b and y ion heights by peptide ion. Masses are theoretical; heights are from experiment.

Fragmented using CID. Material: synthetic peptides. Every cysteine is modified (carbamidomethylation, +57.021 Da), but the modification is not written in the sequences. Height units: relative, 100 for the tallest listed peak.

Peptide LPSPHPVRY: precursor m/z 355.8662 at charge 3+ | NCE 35
169.595	1	y2(2+)
182.081	1	y1
211.144	6	b2
219.129	1	y3(2+)
266.648	4	b5(2+)
267.655	13	y4(2+)
298.176	1	b3
315.174	1	b6(2+)
336.185	11	y5(2+)
338.182	1	y2
384.711	7	y6(2+)
395.229	1	b4
428.227	15	y7(2+)
437.251	1	y3
442.759	1	b8(2+)
476.754	100	y8(2+)
532.288	3	b5
534.303	4	y4
671.362	1	y5
768.415	1	y6
855.447	1	y7

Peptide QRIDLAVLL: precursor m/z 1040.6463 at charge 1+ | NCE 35
344.254	1	y3
398.251	8	b3
415.292	10	y4
513.278	87	b4
528.376	1	y5
626.362	17	b5
697.399	12	b6
756.487	1	y7
796.468	38	b7
909.552	100	b8
912.588	2	y8

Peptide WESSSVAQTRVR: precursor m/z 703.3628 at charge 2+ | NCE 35
274.187	7	y2
316.129	11	b2
365.720	3	y6(2+)
403.161	5	b3
415.254	4	y7(2+)
430.288	4	y3
458.770	5	y8(2+)
490.193	2	b4
502.286	8	y9(2+)
531.336	8	y4
545.802	100	y10(2+)
566.773	1	b10(2+)
577.225	2	b5
610.323	8	y11(2+)
616.307	2	b11(2+)
659.395	8	y5
676.294	5	b6
730.432	10	y6
747.331	1	b7
829.500	4	y7
875.389	2	b8
916.532	6	y8
976.437	1	b9
1003.564	2	y9
1090.596	12	y10
1132.538	10	b10
1219.639	1	y11
1231.607	18	b11

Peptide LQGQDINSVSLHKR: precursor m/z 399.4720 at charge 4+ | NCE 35
147.429	1	y3(3+)
152.111	1	y2(2+)
175.119	1	y1
185.124	1	y4(3+)
214.134	1	y5(3+)
242.150	2	b2
276.168	1	y7(3+)
277.182	1	y4(2+)
299.171	1	b3
303.214	1	y2
314.182	60	y8(3+)
320.698	2	y5(2+)
351.877	4	y9(3+)
370.232	5	y6(2+)
413.748	20	y7(2+)
427.230	2	b4
432.905	1	y11(3+)
440.273	1	y3
451.913	3	y12(3+)
470.770	100	y8(2+)
474.256	1	b13(3+)
494.599	1	y13(3+)
527.312	1	y9(2+)
542.257	30	b5
553.357	1	y4
584.825	1	y10(2+)
640.389	1	y5
655.341	2	b6
739.457	1	y6
741.395	1	y13(2+)
769.384	1	b7
856.416	1	b8

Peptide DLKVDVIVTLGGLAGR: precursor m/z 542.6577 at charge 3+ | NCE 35
175.119	2	y1
179.110	1	b3(2+)
229.118	1	b2
232.140	16	y2
237.145	1	y5(2+)
265.656	1	y6(2+)
286.158	1	b5(2+)
303.178	16	y3
322.198	2	y7(2+)
335.692	1	b6(2+)
357.213	3	b3
372.722	8	y8(2+)
392.234	2	b7(2+)
416.262	7	y4
422.256	3	y9(2+)
441.768	13	b8(2+)
456.282	2	b4
473.283	33	y5
478.798	3	y10(2+)
492.292	22	b9(2+)
528.332	8	y11(2+)
530.305	100	y6
548.834	5	b10(2+)
571.309	2	b5
577.345	54	b11(2+)
585.846	1	y12(2+)
605.856	14	b12(2+)
635.380	1	y13(2+)
643.389	5	y7
662.398	30	b13(2+)
670.377	5	b6
697.916	53	b14(2+)
726.427	5	b15(2+)
744.436	6	y8
783.461	9	b7
843.505	1	y9
882.529	8	b8
956.589	1	y10
983.577	5	b9
1055.657	1	y11
1096.661	1	b10
1210.704	1	b12

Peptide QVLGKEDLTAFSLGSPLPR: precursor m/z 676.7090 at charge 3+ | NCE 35
228.134	1	b2
241.658	1	y4(2+)
272.172	10	y2
285.174	1	y5(2+)
328.192	1	b6(2+)
341.218	2	b3
370.227	1	y7(2+)
385.256	1	y3
398.240	1	b4
413.743	1	y8(2+)
442.248	1	b8(2+)
482.309	29	y4
487.277	3	y9(2+)
492.772	2	b9(2+)
522.795	2	y10(2+)
526.335	1	b5
528.290	8	b10(2+)
569.341	37	y5
573.319	1	y11(2+)
601.824	26	b11(2+)
626.362	100	y6
629.861	2	y12(2+)
645.340	28	b12(2+)
655.377	6	b6
701.882	28	b13(2+)
730.393	44	b14(2+)
739.446	13	y7
751.896	2	y14(2+)
770.404	2	b7
773.909	42	b15(2+)
815.944	1	y15(2+)
822.436	2	b16(2+)
826.478	12	y8
844.454	2	y16(2+)
878.978	32	b17(2+)
883.488	3	b8
900.996	3	y17(2+)
950.531	1	y18(2+)
973.547	7	y9
984.536	2	b9
1044.584	1	y10
1055.573	4	b10
1145.631	1	y11
1202.642	1	b11
1258.715	1	y12
1289.674	1	b12
1373.742	1	y13
1402.758	1	b13
1459.779	1	b14
1546.811	1	b15

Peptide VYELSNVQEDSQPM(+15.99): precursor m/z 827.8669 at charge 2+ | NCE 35
263.106	49	y2
263.139	49	b2
391.165	3	y3
392.182	5	b3
478.197	3	y4
505.266	7	b4
592.298	4	b5
593.224	15	y5
706.341	8	b6
722.266	26	y6
805.409	56	b7
850.325	86	y7
933.468	24	b8
949.393	14	y8
1062.510	25	b9
1063.436	18	y9
1150.468	16	y10
1177.537	7	b10
1263.552	6	y11
1264.569	8	b11
1392.595	100	y12
1392.628	100	b12
1489.681	1	b13

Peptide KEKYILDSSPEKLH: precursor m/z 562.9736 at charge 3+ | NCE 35
199.132	2	y3(2+)
258.145	3	b2
263.653	1	y4(2+)
269.161	5	y2
275.155	1	b4(2+)
312.179	61	y5(2+)
331.697	1	b5(2+)
355.695	13	y6(2+)
386.240	3	b3
388.239	6	b6(2+)
397.256	8	y3
399.211	30	y7(2+)
445.753	18	b7(2+)
456.725	10	y8(2+)
489.269	7	b8(2+)
513.267	10	y9(2+)
526.298	9	y4
532.785	11	b9(2+)
549.303	3	b4
569.809	5	y10(2+)
581.311	1	b10(2+)
623.351	100	y5
645.832	6	b11(2+)
651.340	6	y11(2+)
662.387	9	b5
709.880	6	b12(2+)
710.383	22	y6
715.388	26	y12(2+)
766.422	77	b13(2+)
775.471	20	b6
779.909	73	y13(2+)
797.415	21	y7
890.498	26	b7
912.442	15	y8
977.530	3	b8
1025.526	3	y9
1064.562	10	b9
1138.610	1	y10
1161.615	1	b10
1290.658	1	b11
1301.674	1	y11
1418.753	1	b12

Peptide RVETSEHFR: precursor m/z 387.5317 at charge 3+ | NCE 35
175.119	16	y1
193.113	1	b3(2+)
230.127	100	y3(2+)
256.177	20	b2
287.153	3	b5(2+)
294.648	8	y4(2+)
322.187	94	y2
338.164	25	y5(2+)
351.674	6	b6(2+)
385.219	1	b3
420.204	40	b7(2+)
453.209	2	y7(2+)
459.246	99	y3
486.267	31	b4
493.738	8	b8(2+)
502.743	15	y8(2+)
573.299	33	b5
588.289	31	y4
675.321	12	y5
702.342	52	b6
776.369	3	y6
839.401	1	b7
905.411	2	y7
1004.480	1	y8

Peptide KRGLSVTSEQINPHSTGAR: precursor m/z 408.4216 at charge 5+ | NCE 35
143.105	1	b2(2+)
152.092	1	y3(2+)
175.119	3	y1
210.110	1	y6(3+)
214.475	1	b6(3+)
228.158	3	b4(2+)
246.132	1	y5(2+)
246.156	1	y2
248.157	1	b7(3+)
271.674	2	b5(2+)
280.475	3	y8(3+)
285.203	1	b2
303.178	2	y3
314.662	31	y6(2+)
318.170	10	y9(3+)
320.182	7	b9(3+)
321.208	4	b6(2+)
342.225	2	b3
360.856	18	y10(3+)
363.188	80	y7(2+)
371.732	14	b7(2+)
400.563	15	b11(3+)
404.225	1	y4
415.248	8	b8(2+)
420.210	43	y8(2+)
432.881	3	y12(3+)
438.577	16	b12(3+)
455.309	1	b4
466.564	2	y13(3+)
470.928	3	b13(3+)
476.752	68	y9(2+)
479.769	45	b9(2+)
491.257	4	y5
516.615	1	b14(3+)
540.781	15	y10(2+)
542.341	1	b5
543.799	100	b10(2+)
566.292	1	y16(3+)
579.308	1	b16(3+)
585.299	1	y17(3+)
598.315	1	b17(3+)
600.341	7	b11(2+)
605.302	1	y11(2+)
628.316	1	y6
637.333	1	y18(3+)
641.409	1	b6
657.362	1	b12(2+)
699.342	1	y13(2+)
705.889	1	b13(2+)
725.369	1	y7
742.457	1	b7
774.418	1	b14(2+)
829.489	1	b8
839.412	1	y8
877.445	1	y17(2+)
932.487	1	b18(2+)

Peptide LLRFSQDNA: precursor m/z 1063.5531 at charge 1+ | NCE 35
383.277	2	b3
447.183	1	y4
530.345	1	b4
534.215	1	y5
617.377	4	b5
681.284	1	y6
745.436	3	b6
837.385	2	y7
860.462	100	b7
950.469	1	y8
974.505	6	b8